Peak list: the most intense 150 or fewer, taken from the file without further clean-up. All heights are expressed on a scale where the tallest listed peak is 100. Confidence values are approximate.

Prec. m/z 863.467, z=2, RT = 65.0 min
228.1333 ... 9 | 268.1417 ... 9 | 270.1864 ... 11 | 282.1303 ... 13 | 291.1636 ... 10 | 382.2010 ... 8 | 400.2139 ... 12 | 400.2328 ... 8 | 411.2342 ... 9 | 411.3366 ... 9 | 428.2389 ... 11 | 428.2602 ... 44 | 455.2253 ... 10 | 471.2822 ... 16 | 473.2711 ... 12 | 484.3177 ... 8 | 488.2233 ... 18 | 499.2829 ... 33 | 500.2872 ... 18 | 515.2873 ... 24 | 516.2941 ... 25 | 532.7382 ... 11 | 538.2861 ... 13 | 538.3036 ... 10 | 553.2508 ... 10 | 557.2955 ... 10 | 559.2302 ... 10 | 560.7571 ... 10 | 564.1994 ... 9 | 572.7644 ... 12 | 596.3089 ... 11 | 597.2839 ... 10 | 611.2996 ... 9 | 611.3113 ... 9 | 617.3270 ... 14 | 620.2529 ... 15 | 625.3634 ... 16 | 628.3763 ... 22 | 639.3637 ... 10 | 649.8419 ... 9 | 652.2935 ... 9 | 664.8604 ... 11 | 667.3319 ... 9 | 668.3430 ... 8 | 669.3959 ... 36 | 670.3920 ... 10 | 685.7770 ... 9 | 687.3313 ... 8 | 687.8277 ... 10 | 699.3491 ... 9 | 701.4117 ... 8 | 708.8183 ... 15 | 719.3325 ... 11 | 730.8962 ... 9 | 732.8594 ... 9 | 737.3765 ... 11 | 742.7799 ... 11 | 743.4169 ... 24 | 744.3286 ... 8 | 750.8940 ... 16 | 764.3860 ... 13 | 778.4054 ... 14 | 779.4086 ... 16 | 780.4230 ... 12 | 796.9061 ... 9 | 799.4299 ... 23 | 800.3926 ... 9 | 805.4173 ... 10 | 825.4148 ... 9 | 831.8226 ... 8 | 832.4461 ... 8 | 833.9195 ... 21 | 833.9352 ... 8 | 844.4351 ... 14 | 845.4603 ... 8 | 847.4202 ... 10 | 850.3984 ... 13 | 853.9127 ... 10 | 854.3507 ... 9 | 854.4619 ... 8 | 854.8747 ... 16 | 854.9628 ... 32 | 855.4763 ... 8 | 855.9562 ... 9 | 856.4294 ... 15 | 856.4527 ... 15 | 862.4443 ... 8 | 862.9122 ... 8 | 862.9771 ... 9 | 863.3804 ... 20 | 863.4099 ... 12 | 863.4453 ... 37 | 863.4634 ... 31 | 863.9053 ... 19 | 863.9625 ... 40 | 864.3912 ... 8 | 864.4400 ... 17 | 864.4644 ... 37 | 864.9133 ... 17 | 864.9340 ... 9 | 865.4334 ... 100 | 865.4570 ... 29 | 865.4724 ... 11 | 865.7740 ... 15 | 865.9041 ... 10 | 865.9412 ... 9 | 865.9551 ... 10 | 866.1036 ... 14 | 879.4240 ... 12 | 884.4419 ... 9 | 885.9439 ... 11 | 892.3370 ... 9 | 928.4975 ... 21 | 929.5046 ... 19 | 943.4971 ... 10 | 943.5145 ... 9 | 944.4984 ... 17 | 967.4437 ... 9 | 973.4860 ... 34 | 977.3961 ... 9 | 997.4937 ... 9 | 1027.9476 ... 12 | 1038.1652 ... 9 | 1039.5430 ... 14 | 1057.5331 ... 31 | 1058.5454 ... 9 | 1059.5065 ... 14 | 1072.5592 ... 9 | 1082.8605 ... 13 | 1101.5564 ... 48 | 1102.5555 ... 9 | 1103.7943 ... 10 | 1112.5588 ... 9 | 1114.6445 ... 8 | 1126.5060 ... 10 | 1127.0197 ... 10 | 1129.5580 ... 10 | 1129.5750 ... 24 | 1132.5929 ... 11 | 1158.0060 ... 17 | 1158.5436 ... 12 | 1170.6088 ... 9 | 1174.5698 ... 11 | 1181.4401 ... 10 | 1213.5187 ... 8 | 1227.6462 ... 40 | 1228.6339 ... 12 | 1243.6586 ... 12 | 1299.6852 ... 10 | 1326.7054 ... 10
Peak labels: b4-H2O (382.2010); b4 (400.2139); y4-NH3 (411.2342); y4 (428.2602); b5 (499.2829); b5 isotope (500.2872); y5 (515.2873); b6-H2O (538.3036); y6 (628.3763); b7 (669.3959); y14++ (778.4054); b8-H2O (780.4230); y15-NH3++ (805.4173); precursor-H2O++ (854.4619); precursor-NH3++ (854.9628); precursor++ (863.4634); precursor++ isotope (863.9625); precursor++ 2nd isotope (864.4644); y8 (928.4975); y8 isotope (929.5046); y9-H2O (1039.5430); y9 (1057.5331); y9 isotope (1058.5454); y10 (1170.6088); y11 (1227.6462); y12 (1326.7054)
Leading candidate: VATQVGIEWNLSPVGR
Confidence: 99%
Monoisotopic mass: 1724.9210 Da | Taxon: Homo sapiens | Observed mass: 1724.919 Da | Stretches of unproven order: V1-A2, T3-Q4, W9-N10, P13-R16

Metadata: The sample derives from Homo sapiens. Recorded for this sample: material: esophagogastric junction tissue. Protease used: trypsin. The experiment used autoflex as its mass spectrometer.